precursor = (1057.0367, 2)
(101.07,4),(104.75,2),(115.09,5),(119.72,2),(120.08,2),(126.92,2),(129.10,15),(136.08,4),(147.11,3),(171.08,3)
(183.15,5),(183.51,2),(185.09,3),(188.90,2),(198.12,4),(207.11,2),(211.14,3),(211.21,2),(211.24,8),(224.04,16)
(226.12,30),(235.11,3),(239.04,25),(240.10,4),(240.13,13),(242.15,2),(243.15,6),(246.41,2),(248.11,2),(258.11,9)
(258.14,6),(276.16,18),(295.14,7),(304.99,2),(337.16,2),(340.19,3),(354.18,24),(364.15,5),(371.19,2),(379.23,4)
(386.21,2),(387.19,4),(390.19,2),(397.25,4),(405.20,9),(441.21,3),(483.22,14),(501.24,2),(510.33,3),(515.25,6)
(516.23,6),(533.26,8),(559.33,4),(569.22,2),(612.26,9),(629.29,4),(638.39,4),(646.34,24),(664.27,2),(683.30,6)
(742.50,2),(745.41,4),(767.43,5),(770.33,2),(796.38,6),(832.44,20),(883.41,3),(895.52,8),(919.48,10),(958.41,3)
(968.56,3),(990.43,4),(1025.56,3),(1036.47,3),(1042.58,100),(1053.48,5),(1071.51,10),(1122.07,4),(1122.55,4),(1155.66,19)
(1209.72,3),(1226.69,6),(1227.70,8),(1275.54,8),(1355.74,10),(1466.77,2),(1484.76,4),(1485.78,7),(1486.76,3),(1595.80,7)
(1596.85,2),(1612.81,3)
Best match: TSSPQQEEALPISVLQEKE
Estimated confidence: 0.99
Calculated mass: 2112.0586 Da
Error: +0.1 ppm
Matched intensity: 65%
Cleavages seen: 13 of 18
Source protein: Uncharacterized protein YfhH (yfhH, O31576)
Protein positions: 86-104
Species: Bacillus subtilis
Precursor neutral mass: 2112.059 Da
Annotation:
1042.58	y9
226.12	internal PQ
354.18	internal PQQ
646.34	y5
832.44	y7
1155.66	y10
276.16	y2
483.22	b5-H2O
1355.74	y12
1071.51	b10
919.48	y16++
405.20	y3
612.26	b6-NH3
258.11	b3-H2O
533.26	y4
1595.80	y14-NH3
516.23	y4-NH3
258.14	y2-H2O
1226.69	y11
683.30	internal PQQEEA
515.25	y4-H2O
1053.48	b10-H2O
183.15	internal LP-CO
629.29	b6
745.41	y6
638.39	internal PISVLQ
198.12	internal PQ-CO
1484.76	y13
101.07	Q immonium
387.19	y3-H2O
397.25	internal PISV
211.14	internal LP
510.33	internal PISVL
1025.56	y9-NH3
958.41	b9
441.21	internal SPQQ
171.08	b2-H2O
185.09	internal SP
501.24	b5
242.15	internal LQ
1466.77	y13-H2O
371.19	internal LQE
386.21	internal QEK

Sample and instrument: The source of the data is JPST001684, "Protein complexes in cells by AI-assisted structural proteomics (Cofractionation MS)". Sample: Bacillus subtilis subsp. subtilis str. 168. The sample: strain: 168. The enzyme used for digestion was trypsin. Instrument: Q Exactive.